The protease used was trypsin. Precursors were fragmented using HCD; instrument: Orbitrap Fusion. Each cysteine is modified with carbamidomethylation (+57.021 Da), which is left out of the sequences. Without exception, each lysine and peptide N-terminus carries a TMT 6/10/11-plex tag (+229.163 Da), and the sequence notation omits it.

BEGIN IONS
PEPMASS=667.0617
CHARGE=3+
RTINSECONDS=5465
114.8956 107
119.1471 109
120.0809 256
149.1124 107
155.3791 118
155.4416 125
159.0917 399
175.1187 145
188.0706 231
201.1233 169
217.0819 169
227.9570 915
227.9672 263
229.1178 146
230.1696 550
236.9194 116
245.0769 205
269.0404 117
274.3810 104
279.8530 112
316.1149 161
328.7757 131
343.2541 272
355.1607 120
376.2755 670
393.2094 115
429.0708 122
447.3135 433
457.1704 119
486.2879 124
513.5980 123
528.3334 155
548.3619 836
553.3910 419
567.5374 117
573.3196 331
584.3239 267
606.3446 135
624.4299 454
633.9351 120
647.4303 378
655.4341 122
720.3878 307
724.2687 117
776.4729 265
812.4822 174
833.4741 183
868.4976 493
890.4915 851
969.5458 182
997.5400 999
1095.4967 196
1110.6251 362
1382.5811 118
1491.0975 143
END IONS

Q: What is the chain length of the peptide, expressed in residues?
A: The peptide has 14 residues.

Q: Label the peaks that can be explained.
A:
230.17	whole tag
316.11	int. AED
343.25	b1
376.28	y1
447.31	y2
548.36	y3
553.39	b3
624.43	b4
647.43	y4
776.47	y5
868.50	b6
969.55	a7
997.54	b7
1110.63	b8

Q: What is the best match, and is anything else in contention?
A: LPLAEDELLEVTAK - 0.99